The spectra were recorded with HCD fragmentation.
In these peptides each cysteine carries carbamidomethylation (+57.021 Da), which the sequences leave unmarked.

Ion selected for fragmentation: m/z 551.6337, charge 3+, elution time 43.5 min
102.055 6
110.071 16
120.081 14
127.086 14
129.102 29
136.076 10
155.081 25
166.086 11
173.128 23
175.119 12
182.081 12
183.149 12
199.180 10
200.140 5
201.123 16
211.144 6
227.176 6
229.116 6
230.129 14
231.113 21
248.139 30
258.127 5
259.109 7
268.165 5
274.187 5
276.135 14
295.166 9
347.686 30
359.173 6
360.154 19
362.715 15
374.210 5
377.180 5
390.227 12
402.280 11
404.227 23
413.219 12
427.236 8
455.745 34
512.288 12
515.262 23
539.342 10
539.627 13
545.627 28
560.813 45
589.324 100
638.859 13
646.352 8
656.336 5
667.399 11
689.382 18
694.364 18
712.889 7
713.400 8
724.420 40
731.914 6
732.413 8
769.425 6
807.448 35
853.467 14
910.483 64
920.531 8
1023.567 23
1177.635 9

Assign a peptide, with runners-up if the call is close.
- QFTVGPLGEGGAHKVR - very high, 99%

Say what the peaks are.
589.324 is y(12)^2, 910.483 is y(9), 560.813 is y(11)^2, 724.420 is y(7), 455.745 is y(9)^2, 248.139 is a(2), 545.627 is prec-H2O^3, 155.081 is internal-GP, 173.128 is internal-TV-CO, 515.262 is b(5)-H2O, 1023.567 is y(10), 360.154 is b(3)-NH3, 689.382 is y(14)^2, 201.123 is internal-TV, 110.071 is imm H, 362.715 is y(7)^2, 853.467 is y(8), 276.135 is b(2), 127.086 is internal-GP-CO, 120.081 is imm F, 638.859 is y(13)^2, 175.119 is y(1), 512.288 is y(10)^2, 183.149 is internal-PL-CO, 667.399 is y(6), 402.280 is y(3), 539.342 is y(4), 1177.635 is y(12), 427.236 is y(8)^2, 259.109 is b(2)-NH3, 102.055 is imm E, 359.173 is b(3)-H2O, 211.144 is internal-PL, 258.127 is b(2)-H2O, 274.187 is y(2), 268.165 is internal-GPL, 377.180 is b(3)

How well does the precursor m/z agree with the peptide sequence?
The mass error is -0.1 ppm, as the calculated m/z is 551.6338.

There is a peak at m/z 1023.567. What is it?
Peak at m/z 1023.567, assigned y(10): the last 10 residues (LGEGGAHKVR), charge 1+.

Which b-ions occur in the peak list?
b2 and b3.

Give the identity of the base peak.
The m/z 589.324 peak is y(12)^2, meaning the last 12 residues (GPLGEGGAHKVR), charge 2+.